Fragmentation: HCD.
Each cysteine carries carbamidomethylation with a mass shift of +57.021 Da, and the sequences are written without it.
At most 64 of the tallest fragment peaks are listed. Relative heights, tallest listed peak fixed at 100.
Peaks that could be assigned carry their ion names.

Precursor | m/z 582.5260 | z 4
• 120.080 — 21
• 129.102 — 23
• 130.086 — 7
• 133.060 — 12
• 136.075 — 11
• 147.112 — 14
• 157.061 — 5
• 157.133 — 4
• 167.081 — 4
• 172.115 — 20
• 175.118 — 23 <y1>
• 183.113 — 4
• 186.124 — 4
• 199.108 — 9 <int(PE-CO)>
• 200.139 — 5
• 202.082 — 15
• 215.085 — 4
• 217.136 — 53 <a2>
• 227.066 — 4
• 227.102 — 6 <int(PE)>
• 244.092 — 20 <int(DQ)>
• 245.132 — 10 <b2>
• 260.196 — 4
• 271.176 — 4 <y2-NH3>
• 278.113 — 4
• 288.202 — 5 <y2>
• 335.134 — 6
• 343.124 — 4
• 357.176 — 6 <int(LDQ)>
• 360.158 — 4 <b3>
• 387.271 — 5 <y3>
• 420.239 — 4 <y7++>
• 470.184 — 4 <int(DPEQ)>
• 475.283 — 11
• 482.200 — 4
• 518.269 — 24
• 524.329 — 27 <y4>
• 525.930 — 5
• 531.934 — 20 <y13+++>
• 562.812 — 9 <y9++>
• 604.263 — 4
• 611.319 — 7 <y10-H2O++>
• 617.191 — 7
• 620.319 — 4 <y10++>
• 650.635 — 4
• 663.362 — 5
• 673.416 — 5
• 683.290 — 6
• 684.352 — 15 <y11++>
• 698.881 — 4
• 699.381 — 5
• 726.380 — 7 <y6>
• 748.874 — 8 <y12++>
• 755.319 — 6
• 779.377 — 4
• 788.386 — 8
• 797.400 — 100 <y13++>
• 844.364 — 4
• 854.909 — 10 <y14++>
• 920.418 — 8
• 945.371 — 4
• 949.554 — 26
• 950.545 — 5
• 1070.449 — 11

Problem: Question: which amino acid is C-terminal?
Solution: R = arginine.

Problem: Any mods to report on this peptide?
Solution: None to report.

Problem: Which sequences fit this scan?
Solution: MLDQMDPEQDREISDHVLR, 99%